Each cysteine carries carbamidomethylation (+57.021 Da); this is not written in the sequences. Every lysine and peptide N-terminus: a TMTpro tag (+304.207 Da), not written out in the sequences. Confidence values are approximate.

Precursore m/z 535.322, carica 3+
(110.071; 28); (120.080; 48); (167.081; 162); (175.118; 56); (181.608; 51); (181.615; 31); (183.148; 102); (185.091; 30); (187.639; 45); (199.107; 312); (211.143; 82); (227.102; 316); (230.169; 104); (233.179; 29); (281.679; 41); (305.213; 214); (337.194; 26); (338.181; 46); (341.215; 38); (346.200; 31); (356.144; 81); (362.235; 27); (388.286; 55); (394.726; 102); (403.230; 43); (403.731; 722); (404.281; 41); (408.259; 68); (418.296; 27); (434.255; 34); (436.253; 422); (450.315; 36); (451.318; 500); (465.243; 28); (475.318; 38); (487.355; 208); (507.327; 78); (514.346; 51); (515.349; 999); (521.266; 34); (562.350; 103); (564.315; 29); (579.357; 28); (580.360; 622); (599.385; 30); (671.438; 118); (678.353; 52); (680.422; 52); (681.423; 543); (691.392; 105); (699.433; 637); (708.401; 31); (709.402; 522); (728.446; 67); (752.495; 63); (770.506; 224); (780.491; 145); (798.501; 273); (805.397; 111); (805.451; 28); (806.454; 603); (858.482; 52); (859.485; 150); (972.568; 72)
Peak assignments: {"451.318": "y1", "580.360": "y2", "709.402": "y3", "806.454": "y4", "403.731": "y4^2+", "515.349": "b2", "699.433": "b4", "798.501": "b5", "562.350": "y2-H2O", "281.679": "y2-H2O^2+", "691.392": "y3-H2O", "346.200": "y3-H2O^2+", "394.726": "y4-H2O^2+", "681.423": "b4-H2O", "780.491": "b5-H2O", "487.355": "a2", "671.438": "a4", "770.506": "a5", "167.081": "internal PS-H2O", "183.148": "internal LP-CO", "185.091": "internal PS", "199.107": "internal PE-CO", "211.143": "internal LP", "227.102": "internal PE", "356.144": "internal PEE", "305.213": "whole tag"}
Proposed sequence: PLPSVPEEK - very high, 99%
Modifications: only the fixed ones
Share of listed intensity explained: 78%
Precursor neutral mass: 1602.944 Da
Residues whose order the peaks leave open: P1-L2, P3-S4

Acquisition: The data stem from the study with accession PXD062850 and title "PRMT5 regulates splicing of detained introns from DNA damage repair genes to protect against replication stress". Species: Homo sapiens. Sample details: material: Merkel cell carcinoma cells. Protease: trypsin. Mass spectrometer: Orbitrap Eclipse. Fragmentation method: HCD.